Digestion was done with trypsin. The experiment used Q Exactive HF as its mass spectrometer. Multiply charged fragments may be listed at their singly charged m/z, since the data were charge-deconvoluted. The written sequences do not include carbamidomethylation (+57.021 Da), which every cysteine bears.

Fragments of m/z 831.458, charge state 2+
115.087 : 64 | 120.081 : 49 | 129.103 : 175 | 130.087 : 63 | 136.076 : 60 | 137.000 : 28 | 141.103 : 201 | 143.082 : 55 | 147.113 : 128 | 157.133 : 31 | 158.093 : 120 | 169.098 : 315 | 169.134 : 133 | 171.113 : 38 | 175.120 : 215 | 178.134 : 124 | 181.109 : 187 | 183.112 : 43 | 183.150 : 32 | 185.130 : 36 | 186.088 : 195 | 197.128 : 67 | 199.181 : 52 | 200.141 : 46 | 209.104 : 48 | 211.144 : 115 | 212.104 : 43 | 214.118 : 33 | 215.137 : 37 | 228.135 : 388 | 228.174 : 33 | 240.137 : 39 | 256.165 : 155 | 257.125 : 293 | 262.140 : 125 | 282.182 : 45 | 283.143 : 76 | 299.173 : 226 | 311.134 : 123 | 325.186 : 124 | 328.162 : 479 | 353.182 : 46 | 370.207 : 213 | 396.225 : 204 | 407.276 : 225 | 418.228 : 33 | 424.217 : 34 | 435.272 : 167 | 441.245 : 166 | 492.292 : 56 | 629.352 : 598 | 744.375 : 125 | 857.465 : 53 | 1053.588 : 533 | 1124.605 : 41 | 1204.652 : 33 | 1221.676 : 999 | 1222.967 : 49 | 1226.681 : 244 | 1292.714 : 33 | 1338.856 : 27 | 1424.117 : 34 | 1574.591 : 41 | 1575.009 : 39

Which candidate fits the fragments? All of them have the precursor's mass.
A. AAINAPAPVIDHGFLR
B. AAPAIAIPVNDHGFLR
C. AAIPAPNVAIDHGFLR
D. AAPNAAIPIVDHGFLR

(A)

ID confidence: 99%
Annotation: a2+ 115.087, imm F 120.081, internal-AP-CO 141.103, b2+ 143.082, internal-AI-CO 157.133, y1-NH3+ 158.093, internal-AP 169.098, internal-PV-CO 169.134, y1+ 175.120, internal-AI 185.130, internal-NA 186.088, internal-PV 197.128, internal-IN-CO 200.141, internal-IN 228.135, a3+ 228.174, internal-APA 240.137, b3+ 256.165, internal-AIN 299.173, b4-NH3+ 353.182, b4+ 370.207, internal-INAP 396.225, b5-NH3+ 424.217, y3+ 435.272, b5+ 441.245, y4+ 492.292, y5+ 629.352, y6+ 744.375, y7+ 857.465, y9+ 1053.588, y10+ 1124.605, y11-NH3+ 1204.652, y11+ 1221.676, y12+ 1292.714